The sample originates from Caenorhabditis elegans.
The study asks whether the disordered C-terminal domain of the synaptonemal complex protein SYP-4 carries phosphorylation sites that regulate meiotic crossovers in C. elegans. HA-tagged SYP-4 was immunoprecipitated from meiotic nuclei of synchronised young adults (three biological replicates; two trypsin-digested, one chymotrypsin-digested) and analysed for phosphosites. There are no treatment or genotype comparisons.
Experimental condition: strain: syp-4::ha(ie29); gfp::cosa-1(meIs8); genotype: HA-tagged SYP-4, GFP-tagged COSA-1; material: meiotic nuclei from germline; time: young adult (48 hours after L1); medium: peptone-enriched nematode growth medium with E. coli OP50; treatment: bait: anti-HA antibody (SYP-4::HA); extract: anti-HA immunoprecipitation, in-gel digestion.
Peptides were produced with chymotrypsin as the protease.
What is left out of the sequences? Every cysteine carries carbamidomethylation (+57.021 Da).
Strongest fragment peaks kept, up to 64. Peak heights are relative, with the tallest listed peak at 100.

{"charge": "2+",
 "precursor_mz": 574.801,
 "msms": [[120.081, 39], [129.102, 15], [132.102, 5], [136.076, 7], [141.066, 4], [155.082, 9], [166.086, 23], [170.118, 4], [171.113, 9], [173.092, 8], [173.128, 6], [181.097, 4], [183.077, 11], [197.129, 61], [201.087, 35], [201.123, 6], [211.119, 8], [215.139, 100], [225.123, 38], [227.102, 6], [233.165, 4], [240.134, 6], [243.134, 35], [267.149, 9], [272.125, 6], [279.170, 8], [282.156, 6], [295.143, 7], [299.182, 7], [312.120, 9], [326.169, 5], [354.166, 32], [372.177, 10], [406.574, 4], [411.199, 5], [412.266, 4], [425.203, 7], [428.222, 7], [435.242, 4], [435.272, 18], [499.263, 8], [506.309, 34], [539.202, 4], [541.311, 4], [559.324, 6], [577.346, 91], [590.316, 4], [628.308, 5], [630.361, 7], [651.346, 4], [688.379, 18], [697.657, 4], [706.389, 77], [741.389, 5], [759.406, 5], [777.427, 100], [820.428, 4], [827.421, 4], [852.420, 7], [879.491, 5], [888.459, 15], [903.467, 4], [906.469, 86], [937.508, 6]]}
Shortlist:
1) ELEAEAARLF (confidence 0.99)
Modified residues: none
Elemental formula: C51H81N13O17
Explained intensity: 74%
Protein match: Replication protein A C-terminal domain-containing protein (rpa-2, Q95Y97)
Observed mass: 1147.587 Da
Order taken from the database: E1-L2
Interpreted peaks: a2 at 215.139, y7 at 777.427, y5 at 577.346, y8 at 906.469, y6 at 706.389, immonium F at 120.081, b2-H2O at 225.123, b2 at 243.134, int(EA) at 201.087, y4 at 506.309, b3-H2O at 354.166, y1 at 166.086, y6-H2O at 688.379, y3 at 435.272, y8-H2O at 888.459, int(EA-H2O) at 183.077, b3 at 372.177, y2 at 279.170, int(EA-CO) at 173.092, b4-H2O at 425.203, int(AAR) at 299.182, b8-H2O at 852.420, int(EAAR) at 428.222, int(AEA) at 272.125, int(AARL) at 412.266